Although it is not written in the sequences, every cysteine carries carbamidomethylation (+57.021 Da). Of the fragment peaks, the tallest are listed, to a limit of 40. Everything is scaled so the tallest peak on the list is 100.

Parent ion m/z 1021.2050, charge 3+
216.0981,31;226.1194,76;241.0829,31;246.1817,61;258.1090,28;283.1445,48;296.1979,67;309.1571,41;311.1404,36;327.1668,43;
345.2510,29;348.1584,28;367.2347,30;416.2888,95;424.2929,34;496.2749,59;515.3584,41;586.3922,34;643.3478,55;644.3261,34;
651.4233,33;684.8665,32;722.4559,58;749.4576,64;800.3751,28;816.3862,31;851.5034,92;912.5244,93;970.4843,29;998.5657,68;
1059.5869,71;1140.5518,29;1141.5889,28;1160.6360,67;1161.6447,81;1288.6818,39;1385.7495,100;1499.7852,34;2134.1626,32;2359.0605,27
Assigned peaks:
246.18: y2 +VK
345.25: y3 +V
416.29: y4 +A
515.36: y5 +V
586.39: y6 +A
749.46: y7 +Y
912.52: y8 +Y
1059.59: y9 +F
1160.64: y10 +T
1288.68: y11 +Q
1385.75: y12 +P
1499.79: y13 +N
651.42: b6
722.46: b7 +A
851.50: b8 +E
998.57: b9 +F
1161.64: b10 +Y
684.87: y12-NH3++
216.10: SQ internal
226.12: PQ internal
258.11: QE internal
283.14: FY-CO internal
296.20: PVV internal
309.16: PQT-H2O internal
311.14: FY internal
327.17: PQT internal
348.16: AEF internal
367.23: PVVA internal
424.29: KPVV internal
496.27: PVVAE internal
643.35: PVVAEF internal
ID: NLKPVVAEFYGSQENPQTFYYAVAVVK
ID confidence: 99%
Modifications: none
Elemental formula: C144H213N33O41
Monoisotopic mass: 3060.5597 Da
Cleavages seen: 17 of 26
Protein: Transferrin-like domain-containing protein (Tf, H0UWJ0)
Residues: 95-121
Neutral mass: 3060.593 Da
Order not shown by the fragments: N1-V6, G11-E14, V26-K27

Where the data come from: The study's record names Rattus norvegicus and Cavia porcellus. Sample conditions: run type: fraction series; material: cochlea (whole tissue); health: healthy; extract: SDS-PAGE in-gel trypsin digest; fraction: gel slice 3. The digesting enzyme was trypsin. These are HCD spectra acquired on Q Exactive.